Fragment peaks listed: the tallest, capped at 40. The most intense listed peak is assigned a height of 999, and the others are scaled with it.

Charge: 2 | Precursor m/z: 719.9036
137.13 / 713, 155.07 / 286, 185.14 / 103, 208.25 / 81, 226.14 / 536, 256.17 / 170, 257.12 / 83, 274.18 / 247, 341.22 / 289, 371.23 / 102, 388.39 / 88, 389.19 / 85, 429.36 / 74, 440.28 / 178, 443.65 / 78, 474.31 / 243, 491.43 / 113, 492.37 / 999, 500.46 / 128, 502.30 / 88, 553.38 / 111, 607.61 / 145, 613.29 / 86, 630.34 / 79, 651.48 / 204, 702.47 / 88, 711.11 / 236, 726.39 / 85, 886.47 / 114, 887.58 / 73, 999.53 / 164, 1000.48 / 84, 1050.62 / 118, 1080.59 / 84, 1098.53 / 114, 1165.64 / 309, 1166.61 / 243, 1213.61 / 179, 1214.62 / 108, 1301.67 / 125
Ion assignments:
| m/z | ion |
|---|---|
| 137.13 | y1-H2O |
| 226.14 | y2 |
| 1165.64 | y10 |
| 341.22 | y3 |
| 155.07 | y1 |
| 274.18 | b2 |
| 1166.61 | y10 isotope |
| 474.31 | a4 |
| 711.11 | precursor-H2O++ |
| 651.48 | y11++ |
| 1213.61 | b10 |
| 440.28 | y4 |
| 256.17 | b2-H2O |
| 999.53 | b8 |
| 500.46 | b8++ |
| 1301.67 | y11 |
| 1050.62 | y9 |
| 1098.53 | b9 |
| 886.47 | b7 |
| 553.38 | y5 |
| 1214.62 | b10 isotope |
| 371.23 | b3-H2O |
| 502.30 | b4 |
| 613.29 | b5-NH3 |
| 389.19 | b3 |
| 1000.48 | b8 isotope |
| 1080.59 | b9-H2O |
| 208.25 | y2-H2O |
| 630.34 | b5 |
| 443.65 | b7++ |
| 887.58 | b7 isotope |
Assignment: HK(+8.01)DLQQQLVDAK(+8.01) (confidence 99%)
PTMs: a heavy SILAC label on K2 and a heavy SILAC label on K12
Calculated mass: 1437.7911 Da
Protein's organism: Homo sapiens

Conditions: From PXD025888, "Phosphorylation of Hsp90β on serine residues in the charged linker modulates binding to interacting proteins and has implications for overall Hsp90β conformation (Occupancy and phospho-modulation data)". Sample: Homo sapiens. Spectra from Orbitrap Fusion. MS2 resolution: low (0.5 m/z tolerance).